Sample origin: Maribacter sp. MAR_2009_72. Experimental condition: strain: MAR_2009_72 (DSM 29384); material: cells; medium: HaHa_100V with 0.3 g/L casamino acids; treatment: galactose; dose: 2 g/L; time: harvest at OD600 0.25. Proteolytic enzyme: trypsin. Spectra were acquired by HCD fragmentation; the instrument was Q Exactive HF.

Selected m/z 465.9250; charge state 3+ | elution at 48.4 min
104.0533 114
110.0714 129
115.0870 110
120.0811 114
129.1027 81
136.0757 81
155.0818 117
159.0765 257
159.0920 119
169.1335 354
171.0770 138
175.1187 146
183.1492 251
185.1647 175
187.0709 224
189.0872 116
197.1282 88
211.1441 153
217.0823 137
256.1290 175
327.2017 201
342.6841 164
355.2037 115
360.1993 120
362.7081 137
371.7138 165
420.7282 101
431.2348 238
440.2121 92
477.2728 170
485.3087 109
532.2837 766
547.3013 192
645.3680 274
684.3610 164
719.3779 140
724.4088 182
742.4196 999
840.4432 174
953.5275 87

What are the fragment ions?
175.1187 y1 +R | 360.1993 y3 +AN | 431.2348 y4 +A | 532.2837 y5 +T | 645.3680 y6 +L | 742.4196 y7 +P | 371.7138 y7^2 | 187.0709 b2 +DA | 724.4088 y7-H2O | 362.7081 y7-H2O^2 | 440.2121 b5-H2O | 159.0765 a2 | 155.0818 internal-GP | 169.1335 internal-PV-CO | 183.1492 internal-PL-CO | 197.1282 internal-PV | 211.1441 internal-PL | 256.1290 internal-TGP

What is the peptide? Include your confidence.
1. DAITGPVPLTAANR, 99%

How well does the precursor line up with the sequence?
Against the calculated m/z of 465.9245, the error is +1.0 ppm.